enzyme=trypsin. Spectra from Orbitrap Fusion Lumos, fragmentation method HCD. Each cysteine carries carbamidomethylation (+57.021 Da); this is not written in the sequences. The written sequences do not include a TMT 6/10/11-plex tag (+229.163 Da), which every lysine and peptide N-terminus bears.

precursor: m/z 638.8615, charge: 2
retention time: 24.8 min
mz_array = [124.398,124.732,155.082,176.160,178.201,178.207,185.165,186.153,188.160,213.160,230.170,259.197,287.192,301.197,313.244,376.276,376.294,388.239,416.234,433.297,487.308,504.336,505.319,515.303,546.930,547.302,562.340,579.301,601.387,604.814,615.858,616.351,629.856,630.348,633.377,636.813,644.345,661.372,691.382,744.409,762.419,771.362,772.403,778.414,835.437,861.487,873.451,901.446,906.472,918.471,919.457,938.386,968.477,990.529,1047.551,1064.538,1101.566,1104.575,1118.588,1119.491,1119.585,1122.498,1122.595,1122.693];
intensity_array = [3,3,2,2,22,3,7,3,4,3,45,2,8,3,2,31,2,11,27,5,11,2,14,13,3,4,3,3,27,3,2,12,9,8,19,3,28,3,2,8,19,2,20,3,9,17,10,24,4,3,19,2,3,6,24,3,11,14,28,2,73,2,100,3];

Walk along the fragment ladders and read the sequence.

Precursor at m/z 638.8615 and 2+, hence neutral mass 1275.708 Da.

For the y series, read from the C-terminus and start from water plus a proton (19.018):
y1 376.276: +357.258 = K(+229.16)
y2 505.319: +129.043 = E
y3 633.377: +128.058 = Q
y4 762.419: +129.042 = E
y5 861.487: +99.068 = V
y6 990.529: +129.042 = E
The gap from the last y ion to the whole peptide (MH+) is 286.19, which corresponds to G with the terminal +229.16

From the N-terminus, the b series, with one proton (1.007) as its origin:
b1 287.192: +286.185 = G with the terminal +229.16
b2 416.234: +129.042 = E
b3 515.303: +99.069 = V
b4 644.345: +129.042 = E
b5 772.403: +128.058 = Q
b6 901.446: +129.043 = E
Spacing between the final b ion and MH+ minus water: 357.26 = K(+229.16)

The peptide that matches is GEVEQEK, with a calculated mass of 1275.708 Da.

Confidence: 0.99
Peak annotations:
376.276 y1
505.319 y2
633.377 y3
762.419 y4
861.487 y5
990.529 y6
287.192 b1
416.234 b2
515.303 b3
644.345 b4
772.403 b5
901.446 b6
616.351 y3-NH3
744.409 y4-H2O
259.197 a1
388.239 a2
487.308 a3
873.451 a6
629.856 p-H2O++
630.348 p-NH3++
230.170 tag ion